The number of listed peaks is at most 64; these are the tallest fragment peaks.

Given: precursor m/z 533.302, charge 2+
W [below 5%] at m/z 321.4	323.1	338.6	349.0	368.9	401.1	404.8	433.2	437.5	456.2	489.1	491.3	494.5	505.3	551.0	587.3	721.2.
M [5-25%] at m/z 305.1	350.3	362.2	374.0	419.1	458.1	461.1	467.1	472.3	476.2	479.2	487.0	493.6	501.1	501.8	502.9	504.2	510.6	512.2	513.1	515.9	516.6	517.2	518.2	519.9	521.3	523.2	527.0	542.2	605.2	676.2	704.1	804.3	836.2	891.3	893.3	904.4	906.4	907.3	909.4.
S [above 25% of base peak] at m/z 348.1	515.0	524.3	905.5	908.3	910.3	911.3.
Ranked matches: {"(+304.21)-GVGSAQSR": 0.98}
Mods: a TMTpro tag on the N-terminus
Formula: C37[13C]7H77N13[15N]2O15
Theoretical neutral mass: 1064.5899 Da
Species: Homo sapiens
Precursor neutral mass: 1064.589 Da
Residues the ladder does not order: S4-A5
Interpreted peaks: 362.2 [b1]; 433.2 [a2]; 461.1 [y4 or b2]; 518.2 [b3]; 524.3 [precursor-H2O²⁺]; 587.3 [b4-H2O]; 605.2 [y6]; 676.2 [b5]; 804.3 [b6]; 891.3 [b7]

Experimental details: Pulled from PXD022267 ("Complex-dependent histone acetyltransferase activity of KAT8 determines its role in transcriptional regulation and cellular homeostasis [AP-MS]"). The biological material was derived from Homo sapiens. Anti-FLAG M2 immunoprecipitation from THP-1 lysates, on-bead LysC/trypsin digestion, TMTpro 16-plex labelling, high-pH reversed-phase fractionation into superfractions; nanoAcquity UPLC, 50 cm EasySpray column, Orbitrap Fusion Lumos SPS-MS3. Digestion: trypsin. Instrument: Orbitrap Fusion Lumos (fragmentation by CID). Fragments were measured at unit resolution, so match them within 0.5 m/z.